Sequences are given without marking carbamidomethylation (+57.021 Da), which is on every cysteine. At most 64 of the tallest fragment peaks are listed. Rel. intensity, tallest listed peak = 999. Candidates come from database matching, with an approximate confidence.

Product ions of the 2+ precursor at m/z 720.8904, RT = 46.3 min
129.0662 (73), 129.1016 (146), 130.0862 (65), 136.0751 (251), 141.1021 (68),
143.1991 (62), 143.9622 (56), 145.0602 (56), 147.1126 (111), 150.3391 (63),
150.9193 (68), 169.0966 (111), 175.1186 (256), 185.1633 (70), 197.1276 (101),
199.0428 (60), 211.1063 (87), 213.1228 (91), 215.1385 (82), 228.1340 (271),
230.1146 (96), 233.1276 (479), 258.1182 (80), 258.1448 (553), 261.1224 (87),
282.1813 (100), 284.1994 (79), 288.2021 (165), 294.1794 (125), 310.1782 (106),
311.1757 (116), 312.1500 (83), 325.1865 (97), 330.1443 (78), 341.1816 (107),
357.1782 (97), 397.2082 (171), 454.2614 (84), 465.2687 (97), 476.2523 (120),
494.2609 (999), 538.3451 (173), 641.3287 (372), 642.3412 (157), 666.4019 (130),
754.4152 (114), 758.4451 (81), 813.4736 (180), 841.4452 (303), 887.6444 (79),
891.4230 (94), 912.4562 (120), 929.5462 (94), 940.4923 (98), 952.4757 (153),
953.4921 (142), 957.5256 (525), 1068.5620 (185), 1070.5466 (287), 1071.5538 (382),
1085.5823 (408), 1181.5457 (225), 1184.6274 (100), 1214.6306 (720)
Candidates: {"SGLLTQSIFPSYK": "high, 99%"}
Monoisotopic mass: 1439.7660 Da | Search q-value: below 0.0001 | Organism: Saccharomyces cerevisiae | Observed mass: 1439.766 Da
Peak annotations: [(147.11, "y1"), (310.18, "y2"), (397.21, "y3"), (494.26, "y4"), (641.33, "y5"), (754.42, "y6"), (841.45, "y7"), (1070.55, "y9"), (145.06, "b2"), (258.14, "b3"), (129.10, "y1-H2O"), (130.09, "y1-NH3"), (476.25, "y4-H2O"), (952.48, "y8-NH3"), (454.26, "b5-H2O"), (284.20, "int. GLL"), (136.08, "imm Y"), (1071.55, "y9+i")]

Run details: The sample originates from Saccharomyces cerevisiae. The sample: method: Orbitrap Fusion Lumos, C-terminal FLAG tag dataset. The peptides result from digestion with trypsin.